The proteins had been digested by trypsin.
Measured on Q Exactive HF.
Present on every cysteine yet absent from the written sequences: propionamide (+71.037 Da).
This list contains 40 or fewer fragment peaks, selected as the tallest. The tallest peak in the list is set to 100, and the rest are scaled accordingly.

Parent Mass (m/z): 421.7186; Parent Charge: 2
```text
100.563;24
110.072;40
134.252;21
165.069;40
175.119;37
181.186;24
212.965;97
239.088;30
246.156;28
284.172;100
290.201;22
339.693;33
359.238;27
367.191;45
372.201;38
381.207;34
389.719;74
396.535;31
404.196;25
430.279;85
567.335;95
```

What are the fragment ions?
110.072: imm. H; 175.119: y(1); 246.156: y(2); 284.172: y(5)^2; 359.238: y(3); 389.719: precursor-CH4SO^2; 430.279: y(4); 567.335: y(5)

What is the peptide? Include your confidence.
M[+15.9949]QHAIAR
Reliability: almost certain, 99%